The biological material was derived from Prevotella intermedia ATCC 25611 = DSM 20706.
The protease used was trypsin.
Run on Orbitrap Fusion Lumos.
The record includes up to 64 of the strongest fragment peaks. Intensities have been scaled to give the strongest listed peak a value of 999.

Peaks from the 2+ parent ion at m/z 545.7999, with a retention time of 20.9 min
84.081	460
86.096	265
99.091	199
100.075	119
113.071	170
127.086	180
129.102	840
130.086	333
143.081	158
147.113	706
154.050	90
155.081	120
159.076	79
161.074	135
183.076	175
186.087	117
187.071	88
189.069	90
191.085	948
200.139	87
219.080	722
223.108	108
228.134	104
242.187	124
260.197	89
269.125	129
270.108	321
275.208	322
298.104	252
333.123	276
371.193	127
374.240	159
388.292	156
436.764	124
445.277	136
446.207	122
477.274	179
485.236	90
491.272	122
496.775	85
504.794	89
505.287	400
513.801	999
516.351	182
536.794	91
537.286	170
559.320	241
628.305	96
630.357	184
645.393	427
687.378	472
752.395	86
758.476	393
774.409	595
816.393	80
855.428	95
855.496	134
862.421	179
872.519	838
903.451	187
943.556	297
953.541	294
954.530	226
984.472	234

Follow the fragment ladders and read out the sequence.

The precursor's neutral mass is 1089.585 Da, given m/z 545.7999 and charge 2+.

y ladder, starting at 19.018 for water plus a proton, read from the C-terminus:
y1 147.113: +128.095 = K
y2 275.208: +128.095 = K
y3 388.292: +113.084 = L/I
y4 516.351: +128.059 = Q
y5 645.393: +129.042 = E
y6 758.476: +113.083 = L/I
y7 872.519: +114.043 = N
y8 943.556: +71.037 = A
Remainder from the last y ion to MH+: 147.04 = M(+15.99)

The b series is read from the N-terminus and starts from a proton (1.007):
b2 219.080: +218.073 = tentatively A + M(+15.99), or M + S, order unknown
b3 333.123: +114.043 = N
b4 446.207: +113.084 = L/I
b(n) 816.393: +370.186 = residues left unassigned
From the last b ion to the whole peptide (MH+, less water): 256.19 = tentatively K + K

Result: M[Oxidation]ANLEQLKK, 1089.585 Da (calculated). Telling L from I takes more than these masses.

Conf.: 0.99
What each peak is: 513.801 prec-CH4SO^2, 191.085 a2, 129.102 y1-H2O, 872.519 y7, 219.080 b2, 147.113 y1, 84.081 K-NH3 immonium, 645.393 y5, 758.476 y6, 130.086 y1-NH3, 275.208 y2, 943.556 y8, 333.123 b3, 86.096 L/I immonium, 516.351 y4, 537.286 prec-NH3^2, 388.292 y3, 855.496 y7-NH3, 269.125 b3-CH4SO, 371.193 LEQ internal, 436.764 y7^2, 242.187 LK internal, 446.207 b4, 155.081 b2-CH4SO, 186.087 AN internal, 228.134 NL internal, 536.794 prec-H2O^2, 485.236 NLEQ internal, 200.139 NL-CO internal, 752.395 b7-CH4SO, 816.393 b7